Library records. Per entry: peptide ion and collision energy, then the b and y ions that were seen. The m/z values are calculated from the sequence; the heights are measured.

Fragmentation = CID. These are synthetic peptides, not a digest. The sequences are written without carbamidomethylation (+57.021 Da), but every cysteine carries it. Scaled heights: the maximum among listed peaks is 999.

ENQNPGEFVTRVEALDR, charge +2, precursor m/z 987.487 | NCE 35
picco 290.146: 11 y2; picco 372.151: 34 b3; picco 403.230: 67 y3; picco 474.267: 292 y4; picco 480.267: 11 y8++; picco 486.194: 34 b4; picco 583.247: 22 b5; picco 603.310: 180 y5
picco 640.269: 11 b6; picco 667.857: 34 y11++; picco 686.336: 34 b12++; picco 696.367: 56 y12++; picco 702.378: 112 y6; picco 744.894: 449 y13++; picco 750.857: 34 b13++; picco 769.311: 34 b7
picco 786.376: 45 b14++; picco 801.915: 45 y14++; picco 842.918: 112 b15++; picco 858.479: 45 y7; picco 865.945: 180 y15++; picco 900.432: 56 b16++; picco 916.380: 34 b8; picco 922.966: 999 y16++
picco 959.527: 281 y8; picco 1015.448: 22 b9; picco 1116.496: 56 b10; picco 1205.664: 90 y10; picco 1272.597: 45 b11; picco 1371.665: 45 b12; picco 1488.781: 11 y13; picco 1500.708: 202 b13
picco 1571.745: 34 b14; picco 1684.829: 22 b15; picco 1799.856: 427 b16

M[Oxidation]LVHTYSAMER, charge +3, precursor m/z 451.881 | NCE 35
picco 175.119: 36 y1; picco 218.105: 36 y3++; picco 253.623: 36 y4++; picco 261.127: 54 b2; picco 297.139: 71 y5++; picco 299.655: 36 b5++; picco 304.162: 71 y2; picco 360.195: 36 b3
picco 378.671: 89 y6++; picco 381.186: 107 b6++; picco 424.702: 999 b7++; picco 429.195: 232 y7++; picco 435.202: 268 y3; picco 460.221: 18 b8++; picco 497.254: 89 b4; picco 497.724: 71 y8++
picco 506.239: 178 y4; picco 547.258: 250 y9++; picco 590.262: 36 b10++; picco 593.271: 375 y5; picco 598.302: 36 b5; picco 603.800: 89 y10++; picco 756.334: 71 y6; picco 761.365: 36 b6

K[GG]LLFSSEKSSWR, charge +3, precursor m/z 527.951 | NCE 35
picco 175.119: 20 y1; picco 268.135: 10 y4++; picco 332.182: 40 y5++; picco 356.229: 100 b2; picco 361.198: 10 y2; picco 396.704: 10 y6++; picco 440.220: 50 y7++; picco 448.230: 40 y3
picco 469.313: 90 b3; picco 483.736: 110 y8++; picco 535.262: 140 y4; picco 557.270: 300 y9++; picco 567.811: 10 b9++; picco 611.327: 20 b10++; picco 613.812: 999 y10++; picco 616.382: 50 b4
picco 663.357: 50 y5; picco 670.354: 200 y11++; picco 703.414: 20 b5; picco 704.367: 20 b11++; picco 790.446: 10 b6; picco 792.400: 20 y6; picco 919.488: 40 b7; picco 966.464: 10 y8

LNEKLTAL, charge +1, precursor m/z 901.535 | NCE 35
picco 357.177: 60 b3; picco 485.272: 90 b4; picco 545.366: 50 y5; picco 598.356: 350 b5; picco 674.408: 60 y6; picco 699.404: 300 b6; picco 770.441: 999 b7; picco 788.451: 40 y7

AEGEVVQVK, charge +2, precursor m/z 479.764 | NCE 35
picco 147.113: 30 y1; picco 201.087: 350 b2; picco 246.181: 40 y2; picco 258.108: 50 b3; picco 286.692: 30 y5++; picco 351.213: 20 y6++; picco 374.240: 150 y3; picco 379.724: 50 y7++
picco 387.151: 150 b4; picco 444.245: 220 y8++; picco 473.308: 360 y4; picco 486.219: 30 b5; picco 572.377: 290 y5; picco 585.288: 80 b6; picco 701.419: 50 y6; picco 713.346: 50 b7
picco 758.441: 999 y7; picco 812.415: 70 b8

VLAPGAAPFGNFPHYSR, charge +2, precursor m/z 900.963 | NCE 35
picco 425.214: 10 y3; picco 509.308: 30 b6; picco 562.273: 10 y4; picco 580.345: 70 b7; picco 611.294: 20 y10++; picco 646.812: 20 y11++; picco 659.326: 100 y5; picco 759.368: 999 y14++
picco 794.886: 290 y15++; picco 806.394: 30 y6; picco 977.459: 30 y8; picco 1142.599: 40 b12; picco 1221.580: 300 y10; picco 1292.617: 60 y11; picco 1363.654: 10 y12; picco 1517.728: 30 y14
picco 1539.774: 10 b15

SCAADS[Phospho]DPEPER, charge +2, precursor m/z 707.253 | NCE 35
picco 248.070: 150 b2; picco 304.162: 20 y2; picco 319.107: 250 b3; picco 371.672: 40 y6++; picco 390.144: 160 b4; picco 401.214: 949 y3; picco 455.171: 10 y7++; picco 505.171: 170 b5
picco 512.685: 30 y8++; picco 530.257: 80 y4; picco 583.722: 100 y10++; picco 627.310: 999 y5; picco 663.737: 70 y11++; picco 672.169: 60 b6; picco 742.337: 110 y6; picco 787.196: 340 b7
picco 909.335: 250 y7; picco 1013.292: 300 b9; picco 1024.362: 230 y8; picco 1095.399: 300 y9; picco 1110.345: 10 b10; picco 1166.436: 350 y10; picco 1239.387: 60 b11

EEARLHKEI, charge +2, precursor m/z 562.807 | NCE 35
picco 261.145: 29 y2; picco 368.690: 147 b6++; picco 389.239: 206 y3; picco 432.738: 705 b7++; picco 433.764: 353 y7++; picco 486.231: 59 b4; picco 497.259: 999 b8++; picco 498.285: 470 y8++
picco 526.298: 88 y4; picco 599.315: 88 b5; picco 736.374: 411 b6; picco 864.469: 264 b7; picco 866.521: 59 y7

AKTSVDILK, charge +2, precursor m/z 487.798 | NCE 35
picco 147.113: 30 y1; picco 200.139: 300 b2; picco 260.197: 40 y2; picco 301.187: 50 b3; picco 373.281: 190 y3; picco 388.219: 20 b4; picco 452.279: 170 y8++; picco 587.376: 50 y5
picco 602.314: 130 b6; picco 674.408: 320 y6; picco 715.398: 40 b7; picco 775.456: 999 y7; picco 828.483: 70 b8

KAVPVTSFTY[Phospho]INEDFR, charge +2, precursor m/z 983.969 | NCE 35
picco 299.208: 80 b3; picco 322.187: 250 y2; picco 396.261: 10 b4; picco 437.214: 40 y3; picco 495.329: 90 b5; picco 566.257: 30 y4; picco 596.377: 70 b6; picco 642.768: 10 y9++
picco 680.300: 140 y5; picco 683.409: 60 b7; picco 686.284: 10 y10++; picco 736.808: 30 y11++; picco 765.866: 30 b13++; picco 786.343: 50 y12++; picco 793.384: 110 y6; picco 830.477: 80 b8
picco 834.869: 579 y13++; picco 884.403: 200 y14++; picco 919.922: 70 y15++; picco 931.525: 30 b9; picco 1036.414: 90 y7; picco 1137.461: 220 y8; picco 1174.554: 60 b10; picco 1284.530: 230 y9
picco 1287.638: 90 b11; picco 1371.562: 310 y10; picco 1401.681: 50 b12; picco 1472.609: 320 y11; picco 1530.724: 40 b13; picco 1571.678: 60 y12; picco 1645.751: 340 b14; picco 1668.731: 999 y13
picco 1767.799: 20 y14; picco 1792.819: 30 b15; picco 1838.836: 20 y15

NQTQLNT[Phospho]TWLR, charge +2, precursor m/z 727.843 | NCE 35
picco 243.109: 509 b2; picco 288.203: 390 y2; picco 344.156: 260 b3; picco 378.676: 10 y5++; picco 435.697: 80 y6++; picco 472.215: 280 b4; picco 474.282: 629 y3; picco 492.239: 60 y7++
picco 556.268: 120 y8++; picco 575.330: 430 y4; picco 585.299: 579 b5; picco 606.792: 240 y9++; picco 670.822: 539 y10++; picco 699.342: 609 b6; picco 756.344: 350 y5; picco 870.387: 799 y6
picco 880.356: 80 b7; picco 981.404: 30 b8; picco 983.471: 999 y7; picco 1111.530: 140 y8; picco 1167.483: 30 b9; picco 1212.577: 939 y9; picco 1280.567: 80 b10

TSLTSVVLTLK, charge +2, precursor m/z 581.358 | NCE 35
picco 189.087: 40 b2; picco 260.197: 30 y2; picco 302.171: 60 b3; picco 361.245: 130 y3; picco 403.219: 110 b4; picco 474.329: 130 y4; picco 487.318: 70 y9++; picco 490.251: 40 b5
picco 530.834: 20 y10++; picco 573.397: 280 y5; picco 589.319: 20 b6; picco 672.465: 160 y6; picco 688.388: 50 b7; picco 759.497: 470 y7; picco 801.472: 70 b8; picco 860.545: 999 y8
picco 902.519: 30 b9; picco 973.629: 180 y9; picco 1015.603: 10 b10; picco 1060.661: 20 y10

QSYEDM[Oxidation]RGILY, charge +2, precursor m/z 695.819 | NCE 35
picco 295.165: 468 y2; picco 379.161: 31 b3; picco 492.198: 31 b8++; picco 508.204: 62 b4; picco 548.740: 406 b9++; picco 588.274: 94 y9++; picco 605.282: 999 b10++; picco 621.372: 62 y5
picco 623.231: 94 b5; picco 768.407: 281 y6; picco 883.434: 156 y7; picco 926.367: 31 b7; picco 1012.477: 94 y8; picco 1096.473: 406 b9; picco 1175.540: 125 y9

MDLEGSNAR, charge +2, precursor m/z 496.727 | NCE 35
picco 175.119: 40 y1; picco 246.156: 40 y2; picco 247.075: 390 b2; picco 360.199: 410 y3; picco 373.693: 200 y7++; picco 431.207: 60 y8++; picco 447.231: 220 y4; picco 489.201: 609 b4
picco 504.252: 999 y5; picco 546.223: 50 b5; picco 633.295: 629 y6; picco 746.379: 569 y7; picco 747.298: 250 b7; picco 818.335: 20 b8; picco 861.406: 190 y8